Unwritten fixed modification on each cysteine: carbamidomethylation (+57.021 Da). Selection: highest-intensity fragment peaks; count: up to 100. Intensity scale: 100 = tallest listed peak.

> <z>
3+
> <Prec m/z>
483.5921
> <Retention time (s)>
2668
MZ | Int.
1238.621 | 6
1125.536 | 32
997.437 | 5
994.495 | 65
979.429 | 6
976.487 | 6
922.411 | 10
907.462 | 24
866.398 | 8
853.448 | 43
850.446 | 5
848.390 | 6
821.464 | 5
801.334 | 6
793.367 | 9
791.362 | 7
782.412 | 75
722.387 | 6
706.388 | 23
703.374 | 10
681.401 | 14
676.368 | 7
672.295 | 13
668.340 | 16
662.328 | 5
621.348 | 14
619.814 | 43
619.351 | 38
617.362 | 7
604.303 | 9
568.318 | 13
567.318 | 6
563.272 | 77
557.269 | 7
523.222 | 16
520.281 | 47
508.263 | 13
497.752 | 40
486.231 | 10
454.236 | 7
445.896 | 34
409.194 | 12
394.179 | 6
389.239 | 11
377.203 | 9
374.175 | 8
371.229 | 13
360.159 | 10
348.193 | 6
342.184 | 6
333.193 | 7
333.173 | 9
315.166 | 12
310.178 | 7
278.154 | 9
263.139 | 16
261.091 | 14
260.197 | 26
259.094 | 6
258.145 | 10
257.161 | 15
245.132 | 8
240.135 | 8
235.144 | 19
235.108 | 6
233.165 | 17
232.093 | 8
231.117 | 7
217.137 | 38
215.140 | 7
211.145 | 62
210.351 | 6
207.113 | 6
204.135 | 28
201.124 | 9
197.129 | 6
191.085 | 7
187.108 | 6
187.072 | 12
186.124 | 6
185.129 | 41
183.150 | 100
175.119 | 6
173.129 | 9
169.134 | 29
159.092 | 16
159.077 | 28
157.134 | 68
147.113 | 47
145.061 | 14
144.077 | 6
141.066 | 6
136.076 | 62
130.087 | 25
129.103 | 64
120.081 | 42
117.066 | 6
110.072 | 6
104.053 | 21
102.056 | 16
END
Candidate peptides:
  LPLMSGFVRDEGK - firm
Formula: C64H105N17O19S
Calculated mass: 1447.7493 Da
Precursor mass error: +3.5 ppm
Bond coverage: 11 of 12
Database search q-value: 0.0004
Protein match: Cholinesterase 2-like (LOC116287340, A0A6P8HBK9)
Residues the ladder does not order: R9-D10
Explained peaks:
102.056,Imm-E
104.053,Imm-M
120.081,Imm-F
129.103,y1-H2O
130.087,y1-NH3
147.113,y1
183.150,a2
186.124,y2-H2O
187.108,y2-NH3
204.135,y2
211.145,b2
315.166,y3-H2O
333.173,y3
342.184,int. PLM
445.896,y12+++
454.236,y8++
497.752,y9++
563.272,y10++
604.303,y5
619.814,y11++
668.340,y12++
703.374,y6
850.446,y7
907.462,y8
976.487,y9-H2O
994.495,y9
1125.536,y10
1238.621,y11

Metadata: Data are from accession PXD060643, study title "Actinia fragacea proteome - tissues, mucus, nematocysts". Sample: Actinia fragacea. The digesting enzyme was trypsin. MS instrument: Q Exactive HF | fragmentation: HCD.